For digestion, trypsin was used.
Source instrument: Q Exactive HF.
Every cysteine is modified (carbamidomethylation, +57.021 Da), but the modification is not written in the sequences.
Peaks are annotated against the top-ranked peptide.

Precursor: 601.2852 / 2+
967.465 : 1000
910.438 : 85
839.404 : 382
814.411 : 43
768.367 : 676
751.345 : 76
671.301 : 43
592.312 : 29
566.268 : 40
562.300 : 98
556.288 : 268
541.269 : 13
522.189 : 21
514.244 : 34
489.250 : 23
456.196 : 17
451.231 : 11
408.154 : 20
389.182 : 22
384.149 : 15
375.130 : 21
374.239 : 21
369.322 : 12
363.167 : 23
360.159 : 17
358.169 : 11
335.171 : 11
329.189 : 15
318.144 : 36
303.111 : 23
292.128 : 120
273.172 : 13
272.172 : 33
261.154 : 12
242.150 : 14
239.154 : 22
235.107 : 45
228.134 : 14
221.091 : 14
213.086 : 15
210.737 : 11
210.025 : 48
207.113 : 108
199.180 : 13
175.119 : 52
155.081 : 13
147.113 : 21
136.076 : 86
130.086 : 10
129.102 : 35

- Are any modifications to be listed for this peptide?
  No, none to report.

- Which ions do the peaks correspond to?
  m/z 136.076: imm. Y
m/z 175.119: y1
m/z 207.113: a2
m/z 213.086: PD internal
m/z 221.091: YG internal
m/z 235.107: b2
m/z 292.128: b3
m/z 335.171: a4
m/z 363.167: b4
m/z 556.288: y4
m/z 751.345: y6-NH3
m/z 768.367: y6
m/z 839.404: y7
m/z 910.438: y8
m/z 967.465: y9

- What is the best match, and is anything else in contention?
    AYGAAPDFYAR - 99%

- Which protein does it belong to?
  Galactokinase (CHLRE_17g732300v5, A0A2K3CR25), residues 46 to 56.